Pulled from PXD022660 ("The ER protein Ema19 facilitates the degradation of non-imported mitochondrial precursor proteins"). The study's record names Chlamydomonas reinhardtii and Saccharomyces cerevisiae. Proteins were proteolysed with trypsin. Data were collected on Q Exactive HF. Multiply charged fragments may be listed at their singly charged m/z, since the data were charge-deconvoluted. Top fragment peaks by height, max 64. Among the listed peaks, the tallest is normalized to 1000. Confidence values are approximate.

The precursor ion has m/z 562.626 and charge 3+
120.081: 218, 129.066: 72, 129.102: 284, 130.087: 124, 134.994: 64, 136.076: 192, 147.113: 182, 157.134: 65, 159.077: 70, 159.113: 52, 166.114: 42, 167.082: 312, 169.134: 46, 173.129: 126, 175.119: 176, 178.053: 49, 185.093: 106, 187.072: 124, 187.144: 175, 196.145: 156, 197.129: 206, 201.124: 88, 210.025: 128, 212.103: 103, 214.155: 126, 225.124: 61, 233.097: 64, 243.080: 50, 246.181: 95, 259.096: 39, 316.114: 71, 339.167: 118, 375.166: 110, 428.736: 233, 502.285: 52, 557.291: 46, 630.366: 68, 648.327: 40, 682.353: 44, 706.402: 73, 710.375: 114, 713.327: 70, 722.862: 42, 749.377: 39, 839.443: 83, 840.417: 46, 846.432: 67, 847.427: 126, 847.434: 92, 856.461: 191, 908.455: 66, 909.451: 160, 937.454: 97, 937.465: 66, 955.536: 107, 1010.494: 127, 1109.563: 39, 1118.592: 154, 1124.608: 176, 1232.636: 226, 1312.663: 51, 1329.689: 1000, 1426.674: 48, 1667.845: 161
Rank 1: QIDPNYVPEAVERR
Confidence: 99%
Mods: none | Elemental formula: C73H116N22O24 | Calculated mass: 1684.8533 Da | Share of listed intensity explained: 42% | Backbone bonds with an ion: 9 of 13 | Protein: Bifunctional purine biosynthesis protein ADE17 (ADE17, P38009) | Precursor neutral mass: 1684.856 Da | Specificity: one end was not made by the enzyme
Peak annotations:
m/z 175.119: y_1
m/z 166.114: y_2(2+)
m/z 630.366: y_5
m/z 856.461: y_7
m/z 428.736: y_7(2+)
m/z 955.536: y_8
m/z 1118.592: y_9
m/z 1232.636: y_10
m/z 1329.689: y_11
m/z 722.862: y_12(2+)
m/z 839.443: y_7-NH3
m/z 1312.663: y_11-NH3
m/z 225.124: b_2-NH3
m/z 339.167: b_3-H2O
m/z 713.327: b_6-H2O
m/z 909.451: b_8-H2O
m/z 214.155: a_2
m/z 375.166: internal-PNY
m/z 682.353: internal-PEAVER
m/z 136.076: immonium Y